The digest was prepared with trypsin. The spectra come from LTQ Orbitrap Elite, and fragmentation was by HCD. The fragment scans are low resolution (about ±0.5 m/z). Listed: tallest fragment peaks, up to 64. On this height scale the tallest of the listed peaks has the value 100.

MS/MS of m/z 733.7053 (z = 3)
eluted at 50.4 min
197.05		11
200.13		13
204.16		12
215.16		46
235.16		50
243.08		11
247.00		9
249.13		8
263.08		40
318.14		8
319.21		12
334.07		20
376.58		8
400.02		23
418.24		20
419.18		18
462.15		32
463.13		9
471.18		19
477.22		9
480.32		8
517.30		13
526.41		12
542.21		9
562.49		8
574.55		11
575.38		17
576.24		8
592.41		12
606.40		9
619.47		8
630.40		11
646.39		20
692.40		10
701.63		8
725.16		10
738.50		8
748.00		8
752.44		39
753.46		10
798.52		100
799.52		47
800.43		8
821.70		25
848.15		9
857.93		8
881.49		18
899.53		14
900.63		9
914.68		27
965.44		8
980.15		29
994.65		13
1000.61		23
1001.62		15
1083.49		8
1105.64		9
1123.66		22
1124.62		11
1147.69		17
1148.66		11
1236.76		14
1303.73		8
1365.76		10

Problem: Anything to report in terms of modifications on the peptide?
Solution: Yes, namely oxidation on M11.

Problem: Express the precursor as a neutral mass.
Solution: M = (m/z − 1.00728) × 3 = 2198.094 Da.

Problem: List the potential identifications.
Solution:
#1 DFAQIASYGVM[Oxidation]TTPALVVDGK [0.99]

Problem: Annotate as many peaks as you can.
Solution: y2 (204.16); a2 (235.16); b2 (263.08); y3 (319.21); b3 (334.07); y4 (418.24); b4 (462.15); b4 M+1 (463.13); y5 (517.30); y11^2 (574.55); b5 (575.38); b5 M+1 (576.24); y6 (630.40); b6 (646.39); b13-H2O^2 (692.40); b13^2 or y7 (701.63); y8 (798.52); y8 M+1 (799.52); y9-H2O (881.49); y9 (899.53); y9 M+1 (900.63); y10 (1000.61); y10 M+1 (1001.62); y11 (1147.69); y11 M+1 (1148.66); y13 (1303.73)

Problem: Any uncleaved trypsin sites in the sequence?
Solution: No site was missed.

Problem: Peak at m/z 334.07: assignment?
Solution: The peak at m/z 334.07 is b3: the first 3 residues (DFA), charge 1+.